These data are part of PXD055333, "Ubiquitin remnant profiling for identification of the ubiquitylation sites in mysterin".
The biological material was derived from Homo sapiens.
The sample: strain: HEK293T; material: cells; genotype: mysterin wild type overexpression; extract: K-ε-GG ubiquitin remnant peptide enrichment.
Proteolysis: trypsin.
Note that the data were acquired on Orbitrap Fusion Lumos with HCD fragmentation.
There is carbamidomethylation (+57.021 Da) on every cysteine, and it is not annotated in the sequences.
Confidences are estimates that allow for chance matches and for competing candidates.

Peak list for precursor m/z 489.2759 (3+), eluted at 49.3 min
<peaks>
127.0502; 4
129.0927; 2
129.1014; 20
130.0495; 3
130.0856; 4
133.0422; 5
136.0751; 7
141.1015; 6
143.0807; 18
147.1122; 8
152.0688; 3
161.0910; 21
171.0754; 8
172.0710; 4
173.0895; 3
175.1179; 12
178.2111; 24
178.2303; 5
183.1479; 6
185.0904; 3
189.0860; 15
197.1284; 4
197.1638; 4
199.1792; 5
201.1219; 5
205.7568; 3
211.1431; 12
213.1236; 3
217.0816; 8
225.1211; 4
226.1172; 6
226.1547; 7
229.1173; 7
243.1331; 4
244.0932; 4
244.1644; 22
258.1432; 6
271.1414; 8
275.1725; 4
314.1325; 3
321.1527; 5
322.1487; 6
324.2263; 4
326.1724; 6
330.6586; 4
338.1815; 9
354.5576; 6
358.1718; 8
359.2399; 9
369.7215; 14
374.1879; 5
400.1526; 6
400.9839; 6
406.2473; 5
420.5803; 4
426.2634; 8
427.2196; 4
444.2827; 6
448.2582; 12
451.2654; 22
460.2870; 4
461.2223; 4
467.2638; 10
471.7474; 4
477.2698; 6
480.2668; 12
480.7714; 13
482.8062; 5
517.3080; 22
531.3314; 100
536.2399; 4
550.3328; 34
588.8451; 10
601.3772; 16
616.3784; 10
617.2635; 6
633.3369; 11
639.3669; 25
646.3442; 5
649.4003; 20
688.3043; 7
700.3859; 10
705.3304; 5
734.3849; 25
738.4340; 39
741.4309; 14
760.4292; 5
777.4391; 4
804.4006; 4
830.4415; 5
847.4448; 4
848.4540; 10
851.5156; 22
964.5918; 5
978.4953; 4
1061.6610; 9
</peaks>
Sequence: STTDPLIHK(+114.04)IAR, probability 99%
Molecular formula: C63H108N20O20; Calculated mass: 1464.8049 Da; Matched intensity: 36%; Backbone bonds with an ion: 9 of 11; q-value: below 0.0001; Protein match: G protein-coupled receptor associated sorting protein 3 (GPRASP3, Q6PI77); Taxon: Homo sapiens; Precursor neutral mass: 1464.806 Da; Stretches of unproven order: S1-T2, I10-A11
Explained peaks: a2+ (161.0910), b2-H2O+ (171.0754), y1+ (175.1179), b2+ (189.0860), TDP internal (314.1325), PLI internal (324.2263), DPL internal (326.1724), y3+ (359.2399), y5++ (369.7215), y6++ (426.2634), TDPL internal (427.2196), y7++ (482.8062), y8++ (531.3314), y9++ (588.8451), y4+ (601.3772), y10++ (639.3669), b11++ (646.3442), y5+ (738.4340), y6+ (851.5156), y7+ (964.5918), y8+ (1061.6610)